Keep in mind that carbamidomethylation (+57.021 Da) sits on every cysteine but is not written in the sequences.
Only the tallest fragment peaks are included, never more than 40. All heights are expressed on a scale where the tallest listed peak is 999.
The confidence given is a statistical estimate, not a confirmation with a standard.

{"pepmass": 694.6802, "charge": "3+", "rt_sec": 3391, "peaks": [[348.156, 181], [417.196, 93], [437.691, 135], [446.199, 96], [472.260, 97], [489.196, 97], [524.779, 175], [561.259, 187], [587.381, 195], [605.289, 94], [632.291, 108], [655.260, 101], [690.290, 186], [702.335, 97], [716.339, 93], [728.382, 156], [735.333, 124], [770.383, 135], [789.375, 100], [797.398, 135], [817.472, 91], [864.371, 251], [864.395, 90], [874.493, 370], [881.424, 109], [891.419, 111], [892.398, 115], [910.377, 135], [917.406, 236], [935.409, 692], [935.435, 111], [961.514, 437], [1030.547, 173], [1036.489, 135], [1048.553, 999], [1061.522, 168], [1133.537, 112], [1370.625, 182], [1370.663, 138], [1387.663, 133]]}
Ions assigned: 1048.553 -> y10, 935.409 -> b8, 961.514 -> y9, 874.493 -> y8, 864.371 -> b7, 917.406 -> b8-H2O, 587.381 -> y5, 561.259 -> b10^2+, 348.156 -> int FEA, 524.779 -> y10^2+, 1030.547 -> y10-H2O, 735.333 -> b6, 472.260 -> y9-H2O^2+, 817.472 -> y7
Sequence: NTDKEFEAVSSGTEVELVK
Confidence: fairly high
Other contenders: nothing close
PTMs: none
Precursor mass error: +1.1 ppm
Matched intensity: 57%
Bonds covered: 8 of 18
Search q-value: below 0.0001
Protein: Complement component 5 (c5, A0A8C9XJE4)
Residues: 1599-1617
Stretches of unproven order: N1-F6, T13-E14, V15-K19

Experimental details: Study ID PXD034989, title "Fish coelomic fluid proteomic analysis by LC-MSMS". Proteins were digested with trypsin. Instrument = timsTOF Pro.